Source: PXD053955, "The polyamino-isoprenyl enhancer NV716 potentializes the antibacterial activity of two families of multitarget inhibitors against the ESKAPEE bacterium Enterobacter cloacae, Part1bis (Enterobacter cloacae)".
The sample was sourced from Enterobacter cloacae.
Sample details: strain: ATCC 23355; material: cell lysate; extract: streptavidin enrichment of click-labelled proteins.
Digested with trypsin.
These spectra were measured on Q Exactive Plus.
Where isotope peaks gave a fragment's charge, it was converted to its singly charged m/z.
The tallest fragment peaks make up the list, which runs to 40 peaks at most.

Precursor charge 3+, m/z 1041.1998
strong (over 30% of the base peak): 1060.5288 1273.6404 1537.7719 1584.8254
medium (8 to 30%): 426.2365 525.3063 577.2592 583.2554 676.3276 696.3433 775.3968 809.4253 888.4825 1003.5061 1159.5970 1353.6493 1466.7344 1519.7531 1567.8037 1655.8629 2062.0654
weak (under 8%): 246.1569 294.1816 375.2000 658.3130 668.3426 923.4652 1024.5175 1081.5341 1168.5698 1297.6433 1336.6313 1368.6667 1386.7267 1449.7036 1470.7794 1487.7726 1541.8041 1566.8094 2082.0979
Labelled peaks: 246.1569 (y(2)), 375.2000 (y(3)), 577.2592 (y(5)), 676.3276 (y(6)), 775.3968 (y(7)), 888.4825 (y(8)), 1003.5061 (y(9)), 1060.5288 (y(10)), 1159.5970 (y(11)), 1273.6404 (y(12)), 1386.7267 (y(13)), 1487.7726 (y(14)), 1584.8254 (y(15)), 1655.8629 (y(16)), 583.2554 (b(5)), 696.3433 (b(6)), 809.4253 (b(7)), 923.4652 (b(8)), 1024.5175 (b(9)), 1081.5341 (b(10)), 1168.5698 (b(11)), 1353.6493 (b(14)), 1466.7344 (b(15)), 1537.7719 (b(16)), 2062.0654 (b(21)), 658.3130 (y(6)-H2O), 1566.8094 (y(15)-H2O), 1567.8037 (y(15)-NH3), 1336.6313 (b(14)-NH3), 1449.7036 (b(15)-NH3), 1519.7531 (b(16)-H2O), 668.3426 (a(6)), 426.2365 (int(PTLN)), 525.3063 (int(PTLNV))
Putative peptide: C(+39.99)KPDVIINTGSAGGLAPTLNVGDIVVSDEAR, 70%